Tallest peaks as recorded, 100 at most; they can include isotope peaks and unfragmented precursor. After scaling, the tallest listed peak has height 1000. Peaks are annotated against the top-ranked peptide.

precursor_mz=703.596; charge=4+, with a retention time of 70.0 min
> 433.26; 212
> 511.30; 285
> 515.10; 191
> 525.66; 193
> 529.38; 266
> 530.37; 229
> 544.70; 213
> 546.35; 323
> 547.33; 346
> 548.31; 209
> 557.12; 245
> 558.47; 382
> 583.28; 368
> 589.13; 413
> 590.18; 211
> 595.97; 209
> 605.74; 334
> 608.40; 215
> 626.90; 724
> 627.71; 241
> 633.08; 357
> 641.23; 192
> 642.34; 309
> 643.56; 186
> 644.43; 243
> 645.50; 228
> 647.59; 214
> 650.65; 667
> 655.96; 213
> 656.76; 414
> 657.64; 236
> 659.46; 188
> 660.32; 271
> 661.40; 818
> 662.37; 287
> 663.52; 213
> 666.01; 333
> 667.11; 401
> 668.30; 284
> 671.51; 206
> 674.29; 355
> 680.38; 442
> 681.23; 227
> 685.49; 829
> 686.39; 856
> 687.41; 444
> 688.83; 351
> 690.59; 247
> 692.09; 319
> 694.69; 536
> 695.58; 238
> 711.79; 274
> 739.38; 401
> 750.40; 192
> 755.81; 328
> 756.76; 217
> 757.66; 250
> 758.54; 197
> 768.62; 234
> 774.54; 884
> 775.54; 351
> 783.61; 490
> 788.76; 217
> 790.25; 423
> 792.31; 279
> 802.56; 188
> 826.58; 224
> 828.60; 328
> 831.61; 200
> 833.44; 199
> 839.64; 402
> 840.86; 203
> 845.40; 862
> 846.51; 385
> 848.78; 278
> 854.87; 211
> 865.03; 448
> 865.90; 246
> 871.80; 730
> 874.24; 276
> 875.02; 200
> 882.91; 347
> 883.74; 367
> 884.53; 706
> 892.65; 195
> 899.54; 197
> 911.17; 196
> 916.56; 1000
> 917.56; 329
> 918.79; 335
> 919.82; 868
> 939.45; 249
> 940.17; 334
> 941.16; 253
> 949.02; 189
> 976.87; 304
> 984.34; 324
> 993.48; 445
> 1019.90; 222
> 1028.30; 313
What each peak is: 433.26 -> y4, 546.35 -> y5 +I, 661.40 -> y6 +D, 774.54 -> y7 +I, 845.40 -> y8 +A, 916.56 -> y9 +A, 790.25 -> y15++, 1028.30 -> y19++, 547.33 -> b6, 644.43 -> b7 +P, 828.60 -> b9 +LA, 984.34 -> b19++, 529.38 -> b6-H2O or y5-NH3, 662.37 -> y6 isotope, 775.54 -> y7 isotope, 846.51 -> y8 isotope, 917.56 -> y9 isotope
ID: TVTSGTPLAM(+15.99)EEGYELSIAAIDIDGNK, probability 0.99
Modifications: oxidation on M10
Formula: C120H195N29O46S
Calculated mass: 2810.3532 Da
Neutral mass: 2810.355 Da

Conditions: Recorded for this sample: run type: fraction series; organism: Methanosaeta and Candidatus Velamenicoccus archaeovorus (enrichment culture); material: cells; medium: methanogenic medium with limonene as carbon source; fraction: gel slice 02. The proteins had been digested by trypsin. Acquisition details: instrument LTQ Orbitrap Velos, fragmentation CID. The fragment scans are low resolution (about ±0.5 m/z).